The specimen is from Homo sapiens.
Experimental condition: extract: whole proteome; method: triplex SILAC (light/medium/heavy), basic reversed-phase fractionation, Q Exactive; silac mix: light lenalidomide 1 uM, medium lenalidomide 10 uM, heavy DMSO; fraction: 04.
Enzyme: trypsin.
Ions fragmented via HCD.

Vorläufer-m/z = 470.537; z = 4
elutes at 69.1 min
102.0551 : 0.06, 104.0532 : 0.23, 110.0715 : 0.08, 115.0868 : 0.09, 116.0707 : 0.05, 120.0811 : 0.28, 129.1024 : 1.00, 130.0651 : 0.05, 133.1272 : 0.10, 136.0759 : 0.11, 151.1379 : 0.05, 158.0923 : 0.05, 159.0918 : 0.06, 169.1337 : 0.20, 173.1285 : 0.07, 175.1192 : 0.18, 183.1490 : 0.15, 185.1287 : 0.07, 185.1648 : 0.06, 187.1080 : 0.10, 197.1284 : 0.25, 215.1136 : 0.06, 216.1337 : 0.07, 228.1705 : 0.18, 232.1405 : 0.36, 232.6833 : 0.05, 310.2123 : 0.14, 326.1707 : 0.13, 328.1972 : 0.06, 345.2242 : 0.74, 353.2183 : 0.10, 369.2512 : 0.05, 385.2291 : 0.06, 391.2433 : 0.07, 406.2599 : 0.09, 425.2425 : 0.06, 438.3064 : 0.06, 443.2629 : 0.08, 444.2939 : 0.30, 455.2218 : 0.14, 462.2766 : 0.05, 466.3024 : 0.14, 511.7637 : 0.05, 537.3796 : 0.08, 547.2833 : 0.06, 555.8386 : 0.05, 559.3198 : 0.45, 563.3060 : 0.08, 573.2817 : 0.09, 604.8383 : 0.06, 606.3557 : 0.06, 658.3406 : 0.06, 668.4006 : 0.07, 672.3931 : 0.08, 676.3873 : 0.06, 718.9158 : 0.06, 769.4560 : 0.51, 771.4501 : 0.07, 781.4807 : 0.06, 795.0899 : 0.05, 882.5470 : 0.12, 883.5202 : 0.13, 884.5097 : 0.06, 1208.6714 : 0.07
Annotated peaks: 175.1192 y1 +R, 232.1405 y2 +G, 345.2242 y3 +L, 444.2939 y4 +V, 559.3198 y5 +D, 769.4560 y7 +PL, 385.2291 y7(2+), 882.5470 y8 +L, 606.3557 y11(2+) +NSK, 228.1705 b2 +VK, 537.3796 b5 +PVL, 555.8386 b10(2+), 158.0923 y1-NH3, 215.1136 y2-NH3, 328.1972 y3-NH3, 169.1337 int. PV-CO, 197.1284 int. PV, 216.1337 int. SK, 310.2123 int. PVL, 326.1707 int. PLD, 425.2425 int. PLDV, 438.3064 int. KPVL, 443.2629 int. NSKL, 104.0532 Imm-M
Candidate: VKPVLMNSKLPLDVLGR
Est. probability: 0.98
Modified residues: none
Chemical formula: C85H151N23O22S
Calculated mass: 1878.1125 Da
Explained intensity: 52%
Observed mass: 1878.119 Da
Residues whose order the peaks leave open: V1-K2, P3-L5, N7-K9, P11-L12